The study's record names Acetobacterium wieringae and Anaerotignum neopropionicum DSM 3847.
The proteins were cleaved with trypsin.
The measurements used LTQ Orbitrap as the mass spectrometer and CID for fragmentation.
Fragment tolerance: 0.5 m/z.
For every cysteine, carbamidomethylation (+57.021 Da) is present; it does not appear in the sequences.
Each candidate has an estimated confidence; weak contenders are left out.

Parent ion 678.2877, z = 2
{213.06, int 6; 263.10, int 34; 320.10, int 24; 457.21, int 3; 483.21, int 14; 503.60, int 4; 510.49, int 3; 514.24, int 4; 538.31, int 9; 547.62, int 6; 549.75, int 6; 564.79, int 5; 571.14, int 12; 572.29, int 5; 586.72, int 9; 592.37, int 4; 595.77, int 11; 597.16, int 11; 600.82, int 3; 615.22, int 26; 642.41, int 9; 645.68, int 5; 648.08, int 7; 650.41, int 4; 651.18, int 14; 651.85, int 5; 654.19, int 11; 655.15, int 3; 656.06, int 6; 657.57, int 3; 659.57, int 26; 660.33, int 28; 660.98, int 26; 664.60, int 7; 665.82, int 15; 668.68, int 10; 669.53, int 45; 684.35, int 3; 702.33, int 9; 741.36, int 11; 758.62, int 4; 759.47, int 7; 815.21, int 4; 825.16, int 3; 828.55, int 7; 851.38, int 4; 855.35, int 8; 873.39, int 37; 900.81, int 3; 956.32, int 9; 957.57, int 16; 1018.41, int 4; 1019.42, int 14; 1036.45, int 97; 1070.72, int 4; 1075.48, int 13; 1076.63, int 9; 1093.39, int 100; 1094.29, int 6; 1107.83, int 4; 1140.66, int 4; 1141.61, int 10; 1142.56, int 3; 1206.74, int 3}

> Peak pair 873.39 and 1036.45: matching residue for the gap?
Peak-to-peak difference 163.06; matches tyrosine (Y), residue mass 163.06.

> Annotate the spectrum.
mz,ion
263.10,y2 +PF
320.10,y3 +G
483.21,y4 +Y
654.19,y6 +GN
741.36,y7 +S
457.21,b4
514.24,b5 +G
615.22,b6 +T
702.33,b7 +S
873.39,b9 +GN
1036.45,b10 +Y
1093.39,b11 +G
595.77,b12^2 +P
684.35,b7-18
855.35,b9-18
1018.41,b10-18
1019.42,b10-17
1075.48,b11-18
597.16,y5 or b6-18
669.53,parent-18^2
655.15,y6 M+1
1076.63,b11-18 M+1
1094.29,b11 M+1

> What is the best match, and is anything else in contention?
{"HGFDGTSGNYGPF": 0.99}